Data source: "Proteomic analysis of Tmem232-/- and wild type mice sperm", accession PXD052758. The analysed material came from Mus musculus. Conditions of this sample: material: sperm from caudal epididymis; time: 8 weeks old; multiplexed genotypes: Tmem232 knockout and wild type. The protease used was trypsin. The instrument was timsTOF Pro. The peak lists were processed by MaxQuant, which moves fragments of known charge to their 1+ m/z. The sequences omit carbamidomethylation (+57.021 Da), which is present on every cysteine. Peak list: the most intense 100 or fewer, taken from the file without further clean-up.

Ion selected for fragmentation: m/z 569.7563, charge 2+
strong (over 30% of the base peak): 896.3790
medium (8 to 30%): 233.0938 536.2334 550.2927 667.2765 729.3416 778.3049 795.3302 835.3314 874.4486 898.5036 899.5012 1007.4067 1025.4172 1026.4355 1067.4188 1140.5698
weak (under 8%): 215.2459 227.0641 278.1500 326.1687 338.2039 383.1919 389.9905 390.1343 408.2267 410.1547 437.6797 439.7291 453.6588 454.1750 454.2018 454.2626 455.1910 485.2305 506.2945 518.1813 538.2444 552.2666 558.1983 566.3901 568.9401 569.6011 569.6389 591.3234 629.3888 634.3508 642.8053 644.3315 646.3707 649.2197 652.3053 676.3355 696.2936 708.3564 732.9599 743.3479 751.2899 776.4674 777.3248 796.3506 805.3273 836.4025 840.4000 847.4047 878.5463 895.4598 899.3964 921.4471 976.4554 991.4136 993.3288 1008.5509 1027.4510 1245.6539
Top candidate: LETQMEEMK 99%
Bond coverage: 6 of 8
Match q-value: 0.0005
Protein match: Myosin-11 (Myh11, O08638)
Taxon: Mus musculus
Cleavage: one end was not made by the enzyme
Residues the ladder does not order: M8-K9
Marked peaks: 278.1500 [y2]; 326.1687 [b3-H2O]; 536.2334 [y4]; 667.2765 [y5]; 777.3248 [y6-H2O]; 778.3049 [y6-NH3]; 795.3302 [y6]; 896.3790 [y7]; 1007.4067 [y8-H2O]; 1025.4172 [y8]